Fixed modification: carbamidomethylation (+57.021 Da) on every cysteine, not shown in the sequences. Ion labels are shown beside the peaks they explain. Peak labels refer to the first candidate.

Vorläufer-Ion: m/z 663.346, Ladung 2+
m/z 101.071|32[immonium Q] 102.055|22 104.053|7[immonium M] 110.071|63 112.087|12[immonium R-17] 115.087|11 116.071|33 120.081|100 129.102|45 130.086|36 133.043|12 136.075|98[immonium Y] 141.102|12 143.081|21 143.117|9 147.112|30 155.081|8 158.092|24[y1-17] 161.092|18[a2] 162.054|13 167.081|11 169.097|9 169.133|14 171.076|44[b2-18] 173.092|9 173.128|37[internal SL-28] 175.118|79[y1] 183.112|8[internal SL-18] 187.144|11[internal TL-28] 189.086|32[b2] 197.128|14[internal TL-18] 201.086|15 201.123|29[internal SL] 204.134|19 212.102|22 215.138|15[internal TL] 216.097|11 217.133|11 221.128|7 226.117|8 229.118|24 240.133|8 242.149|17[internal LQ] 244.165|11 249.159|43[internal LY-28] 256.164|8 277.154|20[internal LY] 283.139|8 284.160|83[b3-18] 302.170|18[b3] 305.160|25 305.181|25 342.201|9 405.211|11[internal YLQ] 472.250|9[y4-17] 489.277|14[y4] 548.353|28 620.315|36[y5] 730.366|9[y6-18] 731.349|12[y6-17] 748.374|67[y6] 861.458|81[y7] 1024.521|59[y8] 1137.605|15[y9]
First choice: STLYLQMNSLR
Confidence in the match: very strong
Modifications: none
Formula: C57H96N16O18S
Calculated mass: 1324.6809 Da
Bond coverage: 7 of 10
Measured neutral mass: 1324.677 Da
Stretches of unproven order: S1-T2, N8-L10

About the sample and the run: The biological material was derived from Rattus norvegicus. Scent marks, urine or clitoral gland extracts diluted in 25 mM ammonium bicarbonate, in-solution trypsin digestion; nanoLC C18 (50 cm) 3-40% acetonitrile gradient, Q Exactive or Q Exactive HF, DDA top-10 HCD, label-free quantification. Conditions of this sample: method: nanoLC-MS/MS, data-dependent acquisition, label-free. Digest: trypsin.